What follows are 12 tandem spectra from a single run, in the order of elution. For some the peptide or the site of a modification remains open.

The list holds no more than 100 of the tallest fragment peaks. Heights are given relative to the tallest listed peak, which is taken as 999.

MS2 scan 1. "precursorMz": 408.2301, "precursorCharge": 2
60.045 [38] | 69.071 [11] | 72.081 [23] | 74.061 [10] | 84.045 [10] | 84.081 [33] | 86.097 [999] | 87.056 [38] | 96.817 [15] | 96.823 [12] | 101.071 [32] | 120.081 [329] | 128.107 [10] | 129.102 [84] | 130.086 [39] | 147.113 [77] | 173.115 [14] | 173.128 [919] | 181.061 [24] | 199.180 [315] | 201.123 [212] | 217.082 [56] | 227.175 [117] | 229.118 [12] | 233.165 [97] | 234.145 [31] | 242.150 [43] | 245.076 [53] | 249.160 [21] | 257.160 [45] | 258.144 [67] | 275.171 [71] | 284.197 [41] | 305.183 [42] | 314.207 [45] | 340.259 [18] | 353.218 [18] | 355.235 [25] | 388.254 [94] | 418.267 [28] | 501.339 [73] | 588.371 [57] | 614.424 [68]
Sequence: LSPEELK (possible, 60%)
Annotated peaks:
mz,ion
60.045,imm S
84.045,imm E-H2O
84.081,imm K-NH3
86.097,imm L/I
129.102,y1-H2O
130.086,y1-NH3
147.113,y1
173.128,a2
201.123,b2
Likely co-fragmented peptide: SLLLLQK, 2+, precursor 407.77. Ions: y2 275.171, b3 314.207, y3 388.254, y4 501.339, y5 614.424

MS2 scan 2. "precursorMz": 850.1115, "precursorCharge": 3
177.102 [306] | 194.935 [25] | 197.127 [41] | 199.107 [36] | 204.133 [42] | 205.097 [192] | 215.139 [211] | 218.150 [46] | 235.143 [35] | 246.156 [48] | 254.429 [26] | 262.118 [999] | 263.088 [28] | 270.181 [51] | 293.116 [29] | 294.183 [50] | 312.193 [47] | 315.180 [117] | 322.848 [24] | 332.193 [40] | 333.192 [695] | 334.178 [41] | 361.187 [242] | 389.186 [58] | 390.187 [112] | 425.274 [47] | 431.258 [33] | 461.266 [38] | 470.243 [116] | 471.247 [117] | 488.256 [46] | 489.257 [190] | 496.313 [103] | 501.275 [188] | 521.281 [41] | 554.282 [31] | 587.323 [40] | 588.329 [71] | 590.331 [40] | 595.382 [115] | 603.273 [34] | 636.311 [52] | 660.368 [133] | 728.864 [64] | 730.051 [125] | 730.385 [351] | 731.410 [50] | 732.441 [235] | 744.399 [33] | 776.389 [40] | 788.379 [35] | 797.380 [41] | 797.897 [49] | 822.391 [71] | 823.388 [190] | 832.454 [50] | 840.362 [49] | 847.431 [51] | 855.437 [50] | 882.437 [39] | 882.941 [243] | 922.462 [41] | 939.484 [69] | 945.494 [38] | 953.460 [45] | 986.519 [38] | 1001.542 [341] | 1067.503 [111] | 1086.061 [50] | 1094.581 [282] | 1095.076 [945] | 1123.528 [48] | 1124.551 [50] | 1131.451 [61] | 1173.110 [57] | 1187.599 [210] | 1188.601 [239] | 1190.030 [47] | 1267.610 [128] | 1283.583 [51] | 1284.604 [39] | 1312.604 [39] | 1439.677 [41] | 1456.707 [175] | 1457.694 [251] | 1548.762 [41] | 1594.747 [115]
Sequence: GFGVPTLIAVHPENDPKGEGMAIAK (probable, 90%)
Mods: none
Monoisotopic mass: 2547.3155 Da
Order not shown by the fragments: G1-F2, P5-I8, A9-V10, P12-D15, P16-K17, G18-E19, G20-I23, A24-K25
Annotated peaks:
mz,ion
177.102,a2
205.097,b2
218.150,y2
262.118,b3
294.183,int. PTL-H2O
312.193,int. PTL
333.192,a4
361.187,b4
425.274,int. PTLI
496.313,int. PTLIA
501.275,y10^2
590.331,y6
595.382,int. PTLIAV
728.864,y14^2
776.389,y8
788.379,y15-H2O^2
797.380,y15^2
882.437,y17^2
986.519,y19-H2O^2
1001.542,y10
1086.061,y21-NH3^2
1094.581,y21^2
1439.677,y14-NH3
1456.707,y14

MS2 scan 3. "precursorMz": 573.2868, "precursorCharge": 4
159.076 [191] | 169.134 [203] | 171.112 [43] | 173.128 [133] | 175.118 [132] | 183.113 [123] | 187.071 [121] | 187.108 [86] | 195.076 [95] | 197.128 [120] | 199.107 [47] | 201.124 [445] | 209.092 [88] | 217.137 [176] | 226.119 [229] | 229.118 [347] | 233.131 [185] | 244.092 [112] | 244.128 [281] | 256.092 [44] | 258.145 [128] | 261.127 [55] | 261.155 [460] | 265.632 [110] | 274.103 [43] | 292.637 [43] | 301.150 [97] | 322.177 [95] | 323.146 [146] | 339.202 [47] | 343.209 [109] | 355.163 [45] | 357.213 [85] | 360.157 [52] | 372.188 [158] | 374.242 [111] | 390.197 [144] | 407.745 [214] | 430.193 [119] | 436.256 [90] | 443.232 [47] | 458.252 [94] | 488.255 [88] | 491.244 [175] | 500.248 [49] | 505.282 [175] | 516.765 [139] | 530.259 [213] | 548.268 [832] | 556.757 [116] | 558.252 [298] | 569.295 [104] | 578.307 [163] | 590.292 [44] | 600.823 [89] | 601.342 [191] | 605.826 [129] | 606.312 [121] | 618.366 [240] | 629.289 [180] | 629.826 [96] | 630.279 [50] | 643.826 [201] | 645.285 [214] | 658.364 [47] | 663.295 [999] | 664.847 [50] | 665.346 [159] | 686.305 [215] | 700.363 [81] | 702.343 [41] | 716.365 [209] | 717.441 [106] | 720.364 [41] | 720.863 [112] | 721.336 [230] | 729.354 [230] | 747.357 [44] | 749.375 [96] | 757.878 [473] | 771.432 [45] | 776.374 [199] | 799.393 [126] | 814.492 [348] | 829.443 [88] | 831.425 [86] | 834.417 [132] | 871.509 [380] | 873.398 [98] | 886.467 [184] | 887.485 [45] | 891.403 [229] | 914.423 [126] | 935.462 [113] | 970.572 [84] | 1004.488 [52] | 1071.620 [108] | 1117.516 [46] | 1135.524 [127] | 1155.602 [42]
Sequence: DAKDQAGIDKIMIDLDGTENK (confident, 99%)
Mods: none
Monoisotopic mass: 2289.1158 Da
Order not shown by the fragments: D1-A2, K3-D4, K10-I11, N20-K21
Annotated peaks:
mz,ion
159.076,a2
171.112,int. GI
187.071,b2
201.124,int. ID-CO
229.118,int. ID
244.092,int. DQ
244.128,y2-NH3
256.092,int. DGT-H2O
261.155,y2
265.632,y5-H2O^2
274.103,int. DGT
323.146,y6-H2O^2
357.213,int. IDK
360.157,int. MID
372.188,y3-H2O
390.197,y3
430.193,b4
488.255,int. DKIM
491.244,y4
530.259,y5-H2O
548.268,y5
558.252,b5
569.295,b11-H2O^2
578.307,b11^2
629.289,b6
643.826,b12^2
645.285,y6-H2O
663.295,y6
686.305,b7
700.363,b13^2
749.375,b14-NH3^2
757.878,b14^2
776.374,y7
799.393,b8
831.425,y15^2
873.398,y8-H2O
891.403,y8
914.423,b9
1004.488,y9
1117.516,y10-H2O
1135.524,y10
1155.602,b11

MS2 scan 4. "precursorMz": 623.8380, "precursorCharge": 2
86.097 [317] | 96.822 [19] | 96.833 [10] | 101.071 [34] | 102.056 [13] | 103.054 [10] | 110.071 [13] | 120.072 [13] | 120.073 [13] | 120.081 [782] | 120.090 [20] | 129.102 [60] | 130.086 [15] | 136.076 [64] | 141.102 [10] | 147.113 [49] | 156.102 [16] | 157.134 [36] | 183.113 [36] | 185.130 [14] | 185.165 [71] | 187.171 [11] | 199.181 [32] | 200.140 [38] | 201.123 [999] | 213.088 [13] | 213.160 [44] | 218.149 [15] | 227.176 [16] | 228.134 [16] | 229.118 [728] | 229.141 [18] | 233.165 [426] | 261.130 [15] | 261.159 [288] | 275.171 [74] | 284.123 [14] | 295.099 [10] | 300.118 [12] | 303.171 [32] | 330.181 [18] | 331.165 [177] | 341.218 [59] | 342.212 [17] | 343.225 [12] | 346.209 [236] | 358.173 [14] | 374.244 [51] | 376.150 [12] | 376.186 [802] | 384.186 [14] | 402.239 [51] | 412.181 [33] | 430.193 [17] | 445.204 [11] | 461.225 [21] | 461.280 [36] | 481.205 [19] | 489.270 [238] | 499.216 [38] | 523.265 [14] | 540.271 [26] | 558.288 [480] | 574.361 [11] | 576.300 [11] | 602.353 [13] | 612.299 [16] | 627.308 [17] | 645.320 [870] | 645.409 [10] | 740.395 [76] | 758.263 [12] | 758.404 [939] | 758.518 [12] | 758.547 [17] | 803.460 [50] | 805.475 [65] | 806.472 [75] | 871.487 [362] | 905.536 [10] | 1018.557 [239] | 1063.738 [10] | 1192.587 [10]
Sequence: DIFLLSPDAGAK (probable, 90%)
Mods: none
Monoisotopic mass: 1245.6605 Da
Order not shown by the fragments: D1-I2, P7-D8
Annotated peaks:
mz,ion
86.097,imm L/I
120.081,imm F
129.102,y1-H2O
130.086,y1-NH3
147.113,y1
199.181,int. LL-CO
200.140,y2-H2O
201.123,a2
213.088,int. PD
218.149,y2
227.176,int. LL
229.118,b2
233.165,int. IF-CO
261.159,int. IF
275.171,y3
284.123,int. PDA
300.118,int. SPD
346.209,y4
358.173,b3-H2O
374.244,int. IFL
376.186,b3
412.181,int. PDAGA
489.270,b4
558.288,y6
574.361,a5
602.353,b5
627.308,y7-H2O
645.320,y7
740.395,y8-H2O
758.404,y8
871.487,y9
1018.557,y10

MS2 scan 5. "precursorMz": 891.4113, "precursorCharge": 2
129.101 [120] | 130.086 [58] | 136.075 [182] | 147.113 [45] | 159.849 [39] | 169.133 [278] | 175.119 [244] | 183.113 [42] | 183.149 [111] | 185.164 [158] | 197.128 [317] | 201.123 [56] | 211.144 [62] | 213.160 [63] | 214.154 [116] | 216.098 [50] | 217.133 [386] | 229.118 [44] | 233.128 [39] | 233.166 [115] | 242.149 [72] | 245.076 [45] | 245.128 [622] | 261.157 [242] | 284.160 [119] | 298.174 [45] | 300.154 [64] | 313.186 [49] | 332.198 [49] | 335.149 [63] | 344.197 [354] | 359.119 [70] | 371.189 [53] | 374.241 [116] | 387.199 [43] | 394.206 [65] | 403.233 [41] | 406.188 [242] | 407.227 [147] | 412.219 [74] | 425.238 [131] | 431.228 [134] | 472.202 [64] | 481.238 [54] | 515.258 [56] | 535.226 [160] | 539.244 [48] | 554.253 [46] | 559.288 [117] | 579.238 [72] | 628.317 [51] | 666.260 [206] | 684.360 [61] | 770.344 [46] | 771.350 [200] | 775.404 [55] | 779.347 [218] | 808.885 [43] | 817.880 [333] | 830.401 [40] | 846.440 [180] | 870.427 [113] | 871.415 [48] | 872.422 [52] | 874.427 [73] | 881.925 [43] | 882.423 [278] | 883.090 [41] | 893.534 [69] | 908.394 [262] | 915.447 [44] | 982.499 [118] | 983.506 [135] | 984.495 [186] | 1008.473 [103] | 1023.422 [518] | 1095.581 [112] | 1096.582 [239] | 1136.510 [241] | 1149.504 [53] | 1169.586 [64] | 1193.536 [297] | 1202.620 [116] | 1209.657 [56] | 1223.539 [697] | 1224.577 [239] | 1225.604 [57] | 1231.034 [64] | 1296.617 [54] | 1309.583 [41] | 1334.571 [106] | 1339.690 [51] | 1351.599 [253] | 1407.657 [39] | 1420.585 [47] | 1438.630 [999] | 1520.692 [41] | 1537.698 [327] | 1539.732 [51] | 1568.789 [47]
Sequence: FPVSQSIDELMEAC(cam)R (confident, 99%)
Mods: carbamidomethylation on C14
Monoisotopic mass: 1780.8124 Da
Order not shown by the fragments: L10-M11
Annotated peaks:
mz,ion
169.133,int. PV-CO
175.119,y1
183.113,int. SI-H2O
197.128,int. PV
201.123,int. SI
216.098,int. SQ
217.133,a2
229.118,int. ID
245.076,int. DE
245.128,b2
284.160,int. PVS
335.149,y2
344.197,b3
403.233,a4
406.188,y3
412.219,int. PVSQ
431.228,b4
535.226,y4
559.288,b5
779.347,y6
817.880,y14^2
846.440,a8
874.427,b8
908.394,y7
1023.422,y8
1136.510,y9
1223.539,y10
1334.571,y11-NH3
1351.599,y11
1438.630,y12
1537.698,y13

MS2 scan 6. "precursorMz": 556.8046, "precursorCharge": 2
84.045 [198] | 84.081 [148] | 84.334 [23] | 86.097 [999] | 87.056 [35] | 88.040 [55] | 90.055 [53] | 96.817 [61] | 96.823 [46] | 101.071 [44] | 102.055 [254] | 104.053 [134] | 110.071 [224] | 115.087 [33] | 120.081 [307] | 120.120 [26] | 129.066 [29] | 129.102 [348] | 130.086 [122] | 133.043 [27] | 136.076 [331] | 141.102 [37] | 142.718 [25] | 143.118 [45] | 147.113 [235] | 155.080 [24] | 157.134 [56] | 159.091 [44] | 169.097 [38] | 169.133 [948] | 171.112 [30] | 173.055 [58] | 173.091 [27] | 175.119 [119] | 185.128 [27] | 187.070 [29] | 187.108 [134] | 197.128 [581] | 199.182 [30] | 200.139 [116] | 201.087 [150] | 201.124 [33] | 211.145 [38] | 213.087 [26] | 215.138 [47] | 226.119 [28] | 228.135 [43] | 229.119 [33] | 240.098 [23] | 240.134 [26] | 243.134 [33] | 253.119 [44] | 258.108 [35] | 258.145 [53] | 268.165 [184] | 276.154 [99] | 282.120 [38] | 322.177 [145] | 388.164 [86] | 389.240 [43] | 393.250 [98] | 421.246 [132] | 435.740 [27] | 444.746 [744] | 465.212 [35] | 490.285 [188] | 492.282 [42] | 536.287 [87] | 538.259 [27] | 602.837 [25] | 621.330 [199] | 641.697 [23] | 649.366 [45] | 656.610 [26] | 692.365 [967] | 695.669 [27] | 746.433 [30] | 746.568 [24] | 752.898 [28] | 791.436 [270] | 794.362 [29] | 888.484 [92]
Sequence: (pyro)-QIPVAMTLEK (confident, 99%)
Mods: cyclisation to pyroglutamate on the N-terminus
Monoisotopic mass: 1111.5947 Da
Order not shown by the fragments: Q1-I2
Annotated peaks:
mz,ion
84.045,a1
84.081,imm K-NH3
86.097,imm L/I
101.071,imm Q
102.055,imm E
104.053,imm M
129.102,y1-H2O
130.086,y1-NH3
143.118,int. VA-CO
147.113,y1
171.112,int. VA
197.128,a2
211.145,int. IP
215.138,int. TL
243.134,int. LE
258.145,y2-H2O
268.165,int. PVA
276.154,y2
322.177,b3
389.240,y3
393.250,a4
421.246,b4
435.740,y8-H2O^2
444.746,y8^2
490.285,y4
492.282,b5
621.330,y5
692.365,y6
791.436,y7
888.484,y8

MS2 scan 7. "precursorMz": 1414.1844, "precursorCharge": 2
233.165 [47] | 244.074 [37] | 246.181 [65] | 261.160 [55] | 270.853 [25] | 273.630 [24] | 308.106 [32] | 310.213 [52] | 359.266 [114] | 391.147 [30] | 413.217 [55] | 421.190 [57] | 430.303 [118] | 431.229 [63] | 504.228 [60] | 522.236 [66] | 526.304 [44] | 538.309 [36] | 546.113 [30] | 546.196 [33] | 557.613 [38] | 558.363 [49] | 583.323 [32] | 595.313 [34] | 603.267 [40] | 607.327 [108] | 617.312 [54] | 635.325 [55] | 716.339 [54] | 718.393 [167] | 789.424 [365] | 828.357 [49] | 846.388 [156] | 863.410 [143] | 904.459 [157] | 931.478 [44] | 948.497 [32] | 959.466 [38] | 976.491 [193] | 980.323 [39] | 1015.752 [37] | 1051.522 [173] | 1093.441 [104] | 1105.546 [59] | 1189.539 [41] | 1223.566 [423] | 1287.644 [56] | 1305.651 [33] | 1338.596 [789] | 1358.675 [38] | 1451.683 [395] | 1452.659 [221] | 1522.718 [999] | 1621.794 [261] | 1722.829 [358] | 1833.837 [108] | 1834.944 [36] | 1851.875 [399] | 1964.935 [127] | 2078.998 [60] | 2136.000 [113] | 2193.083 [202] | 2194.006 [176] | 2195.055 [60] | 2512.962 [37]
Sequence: LFC(cam)TLGGNIETVAIDGDFDAC(cam)QALVK (confident, 99%)
Mods: carbamidomethylation on C3 and carbamidomethylation on C21
Monoisotopic mass: 2826.3568 Da
Order not shown by the fragments: L1-F2, G16-D17, V25-K26
Annotated peaks:
mz,ion
233.165,a2
246.181,y2
261.160,b2
308.106,int. FC(cam)
359.266,y3
421.190,b3
430.303,y4
504.228,b4-H2O
522.236,b4
558.363,y5
607.327,a5
617.312,b5-H2O
635.325,b5
718.393,y6
789.424,y7
846.388,b8-NH3
863.410,b8
904.459,y8
948.497,a9
959.466,b9-NH3
976.491,b9
1051.522,y9
1105.546,b10
1189.539,b11-NH3
1223.566,y11
1287.644,b12-H2O
1305.651,b12
1338.596,y12
1358.675,b13-H2O
1451.683,y13
1522.718,y14
1621.794,y15
1722.829,y16
1833.837,y17-H2O
1851.875,y17
1964.935,y18
2078.998,y19
2136.000,y20
2193.083,y21

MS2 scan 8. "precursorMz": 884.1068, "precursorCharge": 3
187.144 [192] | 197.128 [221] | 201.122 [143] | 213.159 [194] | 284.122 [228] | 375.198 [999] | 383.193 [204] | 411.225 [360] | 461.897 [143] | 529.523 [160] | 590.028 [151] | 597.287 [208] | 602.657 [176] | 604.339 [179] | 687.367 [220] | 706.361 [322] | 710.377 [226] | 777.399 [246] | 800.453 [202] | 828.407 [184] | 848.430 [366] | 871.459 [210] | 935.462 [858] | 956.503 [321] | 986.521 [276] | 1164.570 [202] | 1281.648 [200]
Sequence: ADPVVDIYLVASGADTQSAAM(ox)ALAER (probable, 90%)
Mods: oxidation on M21
Monoisotopic mass: 2649.2956 Da
Order not shown by the fragments: A1-P3, V5-D6, Y8-L9, V10-D15, T16-Q17, M21-L23, A24-R26
Annotated peaks:
mz,ion
197.128,int. PV
213.159,int. LV
284.122,b3
375.198,y3
383.193,b4
411.225,int. DPVV
597.287,b6
706.361,y6
710.377,b7
777.399,y7
848.430,y8
871.459,y9-CH4SO
935.462,y9
986.521,b9
1164.570,y11
1281.648,y25-NH3^2

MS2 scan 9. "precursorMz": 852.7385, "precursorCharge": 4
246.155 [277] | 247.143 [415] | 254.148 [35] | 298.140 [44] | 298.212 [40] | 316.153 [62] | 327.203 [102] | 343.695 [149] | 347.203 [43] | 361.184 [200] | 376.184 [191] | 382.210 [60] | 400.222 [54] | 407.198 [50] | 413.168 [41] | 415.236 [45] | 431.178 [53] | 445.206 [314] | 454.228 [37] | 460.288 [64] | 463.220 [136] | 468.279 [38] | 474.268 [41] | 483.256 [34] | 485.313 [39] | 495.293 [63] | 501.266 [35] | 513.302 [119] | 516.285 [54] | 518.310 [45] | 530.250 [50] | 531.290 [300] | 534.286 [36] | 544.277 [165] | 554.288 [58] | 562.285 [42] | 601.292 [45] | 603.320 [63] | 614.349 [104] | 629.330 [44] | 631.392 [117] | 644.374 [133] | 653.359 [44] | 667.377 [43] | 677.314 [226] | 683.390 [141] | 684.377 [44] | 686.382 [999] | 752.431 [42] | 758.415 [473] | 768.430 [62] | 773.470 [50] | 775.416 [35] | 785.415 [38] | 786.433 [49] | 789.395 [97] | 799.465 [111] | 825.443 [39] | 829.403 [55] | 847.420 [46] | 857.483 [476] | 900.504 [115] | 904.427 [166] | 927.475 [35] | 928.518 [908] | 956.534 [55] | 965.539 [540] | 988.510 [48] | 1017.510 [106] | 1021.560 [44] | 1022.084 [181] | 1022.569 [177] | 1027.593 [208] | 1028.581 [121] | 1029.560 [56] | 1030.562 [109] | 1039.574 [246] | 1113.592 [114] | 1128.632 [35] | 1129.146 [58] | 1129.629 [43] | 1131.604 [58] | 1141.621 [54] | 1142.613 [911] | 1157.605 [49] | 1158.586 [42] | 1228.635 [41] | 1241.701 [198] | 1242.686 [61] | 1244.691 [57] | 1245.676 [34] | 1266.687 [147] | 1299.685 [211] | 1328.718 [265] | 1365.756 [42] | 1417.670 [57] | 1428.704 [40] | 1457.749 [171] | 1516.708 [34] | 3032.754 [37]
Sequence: LGSAALTATGPVLNVLPLGIHIAAQETLPELATR (confident, 99%)
Mods: none
Monoisotopic mass: 3406.9188 Da
Order not shown by the fragments: L1-A5, A8-T9, G10-V12, P17-I20, H21-I22, P29-E30, A32-R34
Annotated peaks:
mz,ion
254.148,int. GPV
327.203,int. VLN
343.695,y6^2
347.203,y3
382.210,b5-H2O
400.222,b5
460.288,y4
495.293,b6-H2O
513.302,b6
518.310,int. PLGIH
614.349,b7
631.392,int. PLGIHI
667.377,b8-H2O
686.382,y6
768.430,b9-H2O
775.416,y14^2
786.433,b9
799.465,y7
825.443,b10-H2O
900.504,y8
956.534,y18-H2O^2
965.539,y18^2
1021.560,b12-H2O
1022.084,y19^2
1029.560,y9
1039.574,b12
1128.632,y21^2
1157.605,y10
1228.635,y11
1266.687,b14
1299.685,y12
1365.756,b15

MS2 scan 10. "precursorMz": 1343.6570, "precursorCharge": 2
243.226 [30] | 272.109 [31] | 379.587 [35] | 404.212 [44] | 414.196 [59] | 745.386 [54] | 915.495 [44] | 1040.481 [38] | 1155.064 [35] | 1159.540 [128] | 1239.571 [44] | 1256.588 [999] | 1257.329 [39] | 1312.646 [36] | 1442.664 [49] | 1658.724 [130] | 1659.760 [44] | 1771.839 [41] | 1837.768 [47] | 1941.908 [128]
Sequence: GEQVAFLGLLDTWPPETQNWQEK (probable, 90%)
Mods: none
Monoisotopic mass: 2685.3075 Da
Order not shown by the fragments: G1-V4, A5-L7, G8-L9, D11-T12, P15-W20, Q21-K23
Annotated peaks:
mz,ion
404.212,y3
414.196,b4
745.386,b7
915.495,b9
1159.540,y9
1239.571,y10-NH3
1256.588,y10
1442.664,y11
1658.724,y13
1771.839,y14
1941.908,y16

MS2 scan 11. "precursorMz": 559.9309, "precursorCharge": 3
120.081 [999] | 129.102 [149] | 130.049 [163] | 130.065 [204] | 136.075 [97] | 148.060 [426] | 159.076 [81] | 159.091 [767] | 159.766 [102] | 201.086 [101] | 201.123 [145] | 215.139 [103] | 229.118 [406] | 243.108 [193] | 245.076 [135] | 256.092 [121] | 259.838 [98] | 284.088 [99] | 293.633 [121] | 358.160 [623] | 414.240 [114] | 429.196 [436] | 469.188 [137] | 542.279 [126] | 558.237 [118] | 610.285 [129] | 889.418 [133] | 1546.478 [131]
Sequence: IDEIAEFLNQWGNE (probable, 90%)
Mods: none
Monoisotopic mass: 1676.7682 Da
Order not shown by the fragments: I1-D2, I4-A5, E6-N13
Annotated peaks:
mz,ion
120.081,imm F
130.049,y1-H2O
148.060,y1
159.091,imm W
201.086,int. AE
201.123,a2
229.118,b2
243.108,int. NQ
245.076,y2-NH3
358.160,b3
429.196,int. DEIA
542.279,b5

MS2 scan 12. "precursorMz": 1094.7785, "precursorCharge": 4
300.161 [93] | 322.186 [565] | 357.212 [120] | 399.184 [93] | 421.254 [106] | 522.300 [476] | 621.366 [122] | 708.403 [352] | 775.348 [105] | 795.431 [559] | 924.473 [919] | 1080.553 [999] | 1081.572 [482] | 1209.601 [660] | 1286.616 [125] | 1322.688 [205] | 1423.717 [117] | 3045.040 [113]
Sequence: IVGSPDLKPETSESWELGLYYMGEEGWLEGVESSVTVFR (probable, 90%)
Mods: none
Monoisotopic mass: 4375.0882 Da
Order not shown by the fragments: I1-S4, P5-W27, G30-V31, F38-R39
Annotated peaks:
mz,ion
322.186,y2
357.212,b4
421.254,y3
522.300,y4
621.366,y5
708.403,y6
795.431,y7
924.473,y8
1080.553,y10
1209.601,y11
1322.688,y12

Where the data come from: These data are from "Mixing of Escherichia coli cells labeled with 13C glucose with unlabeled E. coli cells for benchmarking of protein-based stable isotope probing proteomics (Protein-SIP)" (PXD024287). Species of origin: Escherichia coli. Recorded for this sample: strain: K-12; material: cell pellet; medium: M9 minimal medium with glucose. The enzyme used for digestion was trypsin. The mass spectrometer used was Q Exactive Plus, with HCD as the fragmentation method.